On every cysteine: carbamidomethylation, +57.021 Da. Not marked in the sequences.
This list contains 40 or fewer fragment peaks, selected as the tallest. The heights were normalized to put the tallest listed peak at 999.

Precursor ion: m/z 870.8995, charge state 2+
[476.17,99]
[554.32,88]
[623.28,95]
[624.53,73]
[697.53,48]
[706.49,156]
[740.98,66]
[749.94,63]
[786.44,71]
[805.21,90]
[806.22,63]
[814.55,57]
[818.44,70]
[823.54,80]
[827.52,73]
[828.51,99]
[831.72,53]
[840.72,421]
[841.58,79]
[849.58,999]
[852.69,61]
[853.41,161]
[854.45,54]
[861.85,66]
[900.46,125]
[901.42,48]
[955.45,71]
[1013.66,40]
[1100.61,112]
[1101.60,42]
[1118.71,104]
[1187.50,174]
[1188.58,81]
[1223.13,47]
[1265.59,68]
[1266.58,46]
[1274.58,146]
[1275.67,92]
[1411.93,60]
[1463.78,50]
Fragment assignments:
476.17: y5+
786.44: y7+ +YF
900.46: y8+ +N
1013.66: y9+ +I
1100.61: y10+ +S
1187.50: y11+ +S
1274.58: y12+ +S
706.49: y13++ +H
749.94: y14++ +S
554.32: b5+
955.45: b9+
1118.71: b10+ +Y
1265.59: b11+ +F
823.54: b8-H2O+
1463.78: b14-NH3+
623.28: y6+ or b6-H2O+
861.85: parent-H2O++
901.42: y8+ M+1
1188.58: y11+ M+1
1266.58: b11+ M+1
1275.67: y12+ M+1
Likeliest peptide: [Carbamyl]-AQSHSSSINYFGSANK (80%); or something else (20%)

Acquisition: In terms of species, the sample is from Bacillus subtilis subsp. subtilis str. 168. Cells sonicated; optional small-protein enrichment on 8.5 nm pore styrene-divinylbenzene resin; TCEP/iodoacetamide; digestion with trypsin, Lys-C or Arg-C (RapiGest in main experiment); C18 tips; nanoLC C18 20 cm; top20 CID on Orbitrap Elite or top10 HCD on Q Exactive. Recorded for this sample: strain: 168 trp+; material: cells; extract: Lys-C digest; method: LTQ Orbitrap Elite, CID. The protein sample was treated with trypsin for digestion. These are CID spectra. Fragment m/z values are accurate only to about 0.5.